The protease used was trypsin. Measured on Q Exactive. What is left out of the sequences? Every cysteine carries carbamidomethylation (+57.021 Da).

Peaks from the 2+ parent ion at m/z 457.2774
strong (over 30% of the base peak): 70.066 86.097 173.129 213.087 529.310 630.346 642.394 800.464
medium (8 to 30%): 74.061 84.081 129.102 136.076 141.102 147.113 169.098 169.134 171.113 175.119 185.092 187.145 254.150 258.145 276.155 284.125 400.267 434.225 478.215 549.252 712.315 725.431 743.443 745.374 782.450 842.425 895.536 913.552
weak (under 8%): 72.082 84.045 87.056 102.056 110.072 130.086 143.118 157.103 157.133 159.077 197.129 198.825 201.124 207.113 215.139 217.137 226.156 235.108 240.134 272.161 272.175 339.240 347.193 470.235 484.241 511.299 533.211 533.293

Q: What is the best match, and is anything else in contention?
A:
#1 LGTLEKPR (0.99)

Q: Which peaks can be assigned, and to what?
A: [(70.066, "immonium P"), (74.061, "immonium T"), (84.045, "immonium E-H2O"), (84.081, "immonium K-NH3"), (86.097, "immonium L/I"), (102.056, "immonium E"), (143.118, "a(2)"), (159.077, "int GT"), (171.113, "b(2)"), (175.119, "y(1)"), (187.145, "int TL-CO"), (197.129, "int TL-H2O"), (215.139, "int TL"), (226.156, "int KP"), (240.134, "int EK-H2O"), (254.150, "b(3)-H2O"), (258.145, "int EK"), (272.161, "b(3)"), (272.175, "y(2)"), (400.267, "y(3)"), (511.299, "y(4)-H2O"), (529.310, "y(4)"), (725.431, "y(6)-H2O"), (743.443, "y(6)"), (782.450, "y(7)-H2O"), (800.464, "y(7)"), (913.552, "prec")]
Probable second peptide in the scan: APDPVSAEK, 2+, precursor 457.24. Ions: y(1) 147.113, b(2) 169.098, y(2) 276.155, b(3) 284.125, y(3) 347.193, y(4) 434.225, y(5) 533.293, y(6) 630.346, y(7) 745.374, y(8) 842.425